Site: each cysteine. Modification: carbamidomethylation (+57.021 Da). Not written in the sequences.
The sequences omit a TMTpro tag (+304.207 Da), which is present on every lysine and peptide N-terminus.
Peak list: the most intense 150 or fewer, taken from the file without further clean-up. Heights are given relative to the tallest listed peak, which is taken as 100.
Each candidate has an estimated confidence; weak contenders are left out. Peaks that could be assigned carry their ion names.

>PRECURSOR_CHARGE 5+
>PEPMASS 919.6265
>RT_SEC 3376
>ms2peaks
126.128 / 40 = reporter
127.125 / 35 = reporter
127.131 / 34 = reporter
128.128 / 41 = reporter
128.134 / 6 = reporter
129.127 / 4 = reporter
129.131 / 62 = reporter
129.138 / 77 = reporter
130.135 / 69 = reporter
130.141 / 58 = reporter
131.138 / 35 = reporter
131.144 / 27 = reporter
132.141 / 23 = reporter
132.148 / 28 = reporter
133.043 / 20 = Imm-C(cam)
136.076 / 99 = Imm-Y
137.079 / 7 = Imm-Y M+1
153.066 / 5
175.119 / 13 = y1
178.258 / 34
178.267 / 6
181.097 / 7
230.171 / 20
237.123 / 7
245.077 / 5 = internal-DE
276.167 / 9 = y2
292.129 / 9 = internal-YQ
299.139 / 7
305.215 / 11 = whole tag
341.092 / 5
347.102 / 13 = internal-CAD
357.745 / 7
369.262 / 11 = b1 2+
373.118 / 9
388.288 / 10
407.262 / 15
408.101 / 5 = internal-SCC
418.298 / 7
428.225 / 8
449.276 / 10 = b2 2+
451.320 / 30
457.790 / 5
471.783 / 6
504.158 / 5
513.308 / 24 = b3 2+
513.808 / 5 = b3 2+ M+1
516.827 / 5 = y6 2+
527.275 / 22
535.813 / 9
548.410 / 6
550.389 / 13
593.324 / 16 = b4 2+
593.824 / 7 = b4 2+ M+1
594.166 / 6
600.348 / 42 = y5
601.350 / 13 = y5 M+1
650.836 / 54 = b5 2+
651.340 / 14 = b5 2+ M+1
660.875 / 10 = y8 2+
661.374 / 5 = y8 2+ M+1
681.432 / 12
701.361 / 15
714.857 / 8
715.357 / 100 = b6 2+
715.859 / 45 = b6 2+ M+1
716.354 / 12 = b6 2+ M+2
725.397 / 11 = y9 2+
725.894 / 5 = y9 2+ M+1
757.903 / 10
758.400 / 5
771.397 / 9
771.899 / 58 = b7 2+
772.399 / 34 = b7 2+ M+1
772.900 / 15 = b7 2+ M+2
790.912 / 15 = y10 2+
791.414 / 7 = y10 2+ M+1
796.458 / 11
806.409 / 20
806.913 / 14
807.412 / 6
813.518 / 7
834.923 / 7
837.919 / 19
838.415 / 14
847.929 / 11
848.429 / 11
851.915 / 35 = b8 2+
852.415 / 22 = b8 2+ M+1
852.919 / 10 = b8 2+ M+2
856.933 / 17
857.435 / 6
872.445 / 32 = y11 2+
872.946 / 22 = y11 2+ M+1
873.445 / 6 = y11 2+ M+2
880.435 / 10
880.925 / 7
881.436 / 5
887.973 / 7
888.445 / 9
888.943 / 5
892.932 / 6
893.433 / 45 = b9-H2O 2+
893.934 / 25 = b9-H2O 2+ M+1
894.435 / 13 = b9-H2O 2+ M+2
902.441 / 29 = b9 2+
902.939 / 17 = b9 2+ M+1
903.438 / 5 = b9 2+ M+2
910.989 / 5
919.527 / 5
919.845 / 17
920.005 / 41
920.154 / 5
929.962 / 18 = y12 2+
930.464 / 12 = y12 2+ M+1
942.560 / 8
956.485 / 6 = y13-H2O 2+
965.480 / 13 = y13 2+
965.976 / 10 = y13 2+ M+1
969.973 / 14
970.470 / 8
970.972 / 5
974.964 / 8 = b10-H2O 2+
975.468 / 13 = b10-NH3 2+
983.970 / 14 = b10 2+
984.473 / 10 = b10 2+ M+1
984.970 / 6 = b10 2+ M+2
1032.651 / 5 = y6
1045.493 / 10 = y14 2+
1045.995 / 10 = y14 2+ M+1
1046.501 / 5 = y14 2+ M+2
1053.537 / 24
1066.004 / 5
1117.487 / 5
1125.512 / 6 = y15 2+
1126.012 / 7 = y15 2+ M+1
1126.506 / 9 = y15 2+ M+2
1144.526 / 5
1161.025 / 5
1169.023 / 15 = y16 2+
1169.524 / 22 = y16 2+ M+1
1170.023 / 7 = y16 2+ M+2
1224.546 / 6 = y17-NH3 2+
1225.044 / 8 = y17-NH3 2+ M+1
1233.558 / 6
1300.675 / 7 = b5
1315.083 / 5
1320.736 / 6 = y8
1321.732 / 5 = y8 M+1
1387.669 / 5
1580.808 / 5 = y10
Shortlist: {"KCQCDELCTYYQSCCADYMEQCKPQVTR": "secure, 99%"}
Modified residues: only the fixed ones | Precursor mass error: +3.4 ppm | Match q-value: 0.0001 | Protein's organism: Mus musculus | Neutral mass: 4593.096 Da | Order not fixed by the main ion series: Y11-Q12, Q21-C22, P24-V26

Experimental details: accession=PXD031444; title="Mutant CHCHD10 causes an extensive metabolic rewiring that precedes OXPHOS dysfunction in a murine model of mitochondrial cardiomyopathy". The sample material stems from Mus musculus. The peptides come from proteins digested with trypsin. Measured on Orbitrap Fusion Lumos (HCD).